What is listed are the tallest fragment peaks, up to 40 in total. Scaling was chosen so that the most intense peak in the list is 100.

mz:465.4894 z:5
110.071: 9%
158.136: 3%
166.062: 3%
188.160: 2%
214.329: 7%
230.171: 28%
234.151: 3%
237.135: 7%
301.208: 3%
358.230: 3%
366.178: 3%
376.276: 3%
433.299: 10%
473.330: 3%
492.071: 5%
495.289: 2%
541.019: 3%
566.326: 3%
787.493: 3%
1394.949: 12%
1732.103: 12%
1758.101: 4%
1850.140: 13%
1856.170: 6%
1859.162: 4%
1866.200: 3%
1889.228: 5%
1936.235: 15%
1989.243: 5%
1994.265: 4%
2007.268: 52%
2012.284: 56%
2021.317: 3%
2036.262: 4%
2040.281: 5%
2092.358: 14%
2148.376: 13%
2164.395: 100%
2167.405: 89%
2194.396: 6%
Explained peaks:
imm(H): 110.071
whole tag: 230.171
b1: 358.230
y1: 376.276
y2: 473.330
b2: 495.289
y8^3: 541.019
b3: 566.326
y9: 1758.101
Suggested sequence: [TMT6plex]-QHAHK[TMT6plex]QSFAK[TMT6plex]PK[TMT6plex] - 0.90
Modified residues: a TMT 6/10/11-plex tag on the N-terminus, a TMT 6/10/11-plex tag on K5, a TMT 6/10/11-plex tag on K10 and a TMT 6/10/11-plex tag on K12
Molecular formula: C95[13C]16H179N25[15N]4O24
Calculated mass: 2322.4096 Da
Error: +0.4 ppm
Bonds covered: 6 of 11
Taxon: Homo sapiens
Measured neutral mass: 2322.411 Da

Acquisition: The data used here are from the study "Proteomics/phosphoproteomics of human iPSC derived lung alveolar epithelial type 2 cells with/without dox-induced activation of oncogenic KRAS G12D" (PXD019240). The material is from Homo sapiens. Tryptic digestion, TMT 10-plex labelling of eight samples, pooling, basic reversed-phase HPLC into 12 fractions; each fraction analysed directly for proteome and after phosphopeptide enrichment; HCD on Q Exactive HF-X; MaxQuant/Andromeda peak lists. Sample conditions: strain: iPSC line with NKX2-1 GFP and SFTPC tdTomato reporters; material: iPSC-derived alveolar epithelial type 2 cells; genotype: doxycycline-inducible KRAS G12D in AAVS1; extract: whole proteome; tmt mix: doxycycline vs vehicle. Cleaved with trypsin. Analysis was carried out on Q Exactive HF-X. Fragment m/z values are singly charged equivalents where a charge could be assigned, and as recorded otherwise.